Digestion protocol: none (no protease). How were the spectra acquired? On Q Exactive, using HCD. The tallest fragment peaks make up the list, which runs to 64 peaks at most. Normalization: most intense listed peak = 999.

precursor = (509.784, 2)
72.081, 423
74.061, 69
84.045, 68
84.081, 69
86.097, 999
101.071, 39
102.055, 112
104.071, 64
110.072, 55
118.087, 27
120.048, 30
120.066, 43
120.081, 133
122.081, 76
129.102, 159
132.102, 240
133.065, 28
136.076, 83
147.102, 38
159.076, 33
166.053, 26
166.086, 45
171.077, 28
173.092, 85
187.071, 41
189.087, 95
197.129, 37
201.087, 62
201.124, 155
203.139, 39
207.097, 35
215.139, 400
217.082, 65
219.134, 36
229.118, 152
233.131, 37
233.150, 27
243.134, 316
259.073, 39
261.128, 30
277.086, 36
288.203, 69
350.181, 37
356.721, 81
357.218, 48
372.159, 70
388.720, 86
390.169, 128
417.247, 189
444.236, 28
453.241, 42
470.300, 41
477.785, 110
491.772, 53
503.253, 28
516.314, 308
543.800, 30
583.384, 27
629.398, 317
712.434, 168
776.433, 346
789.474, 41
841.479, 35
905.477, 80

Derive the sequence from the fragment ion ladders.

The neutral mass calculated from the precursor m/z 509.784 and charge 2+ is 1017.553 Da.

Reading the y ions from the C-terminus, with water plus a proton (19.018) as the start:
y1 132.102: +113.084 = L/I
y2 288.203: +156.101 = R
y3 417.247: +129.044 = E
y4 516.314: +99.067 = V
y5 629.398: +113.084 = L/I
y6 776.433: +147.035 = M(+15.99)
y7 905.477: +129.044 = E
MH+ minus the last y ion: 113.08 = L/I

In the b series, reading runs from the N-terminus and begins at a proton (1.007):
b2 243.134: +242.127 = a gap that may be E + L/I, or K + N (this step gives no order)
b3 390.169: +147.035 = M(+15.99)
b4 503.253: +113.084 = L/I

The matching peptide is LEM[Oxidation]LVERL; 1017.553 Da is its calculated mass. The steps do not tell L from I, so the letters chosen there are not shown by the ladders.

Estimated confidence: secure, 99%
Peak identities:
m/z 132.102: y1+ +L
m/z 288.203: y2+ +R
m/z 417.247: y3+ +E
m/z 516.314: y4+ +V
m/z 629.398: y5+ +L
m/z 776.433: y6+ +M[Oxidation]
m/z 388.720: y6++
m/z 905.477: y7+ +E
m/z 453.241: y7++
m/z 243.134: b2+ +LE
m/z 390.169: b3+ +M[Oxidation]
m/z 503.253: b4+ +L
m/z 444.236: b7++ +VER
m/z 712.434: y6-CH4SO+
m/z 356.721: y6-CH4SO++
m/z 841.479: y7-CH4SO+
m/z 372.159: b3-H2O+
m/z 215.139: a2+
m/z 477.785: prec-CH4SO++
m/z 201.124: VE-CO internal
m/z 229.118: VE internal
m/z 233.131: M[Oxidation]L-CO internal
m/z 259.073: EM[Oxidation]-H2O internal
m/z 261.128: M[Oxidation]L internal
m/z 277.086: EM[Oxidation] internal
m/z 72.081: imm V
m/z 84.045: imm E-H2O
m/z 86.097: imm L/I
m/z 102.055: imm E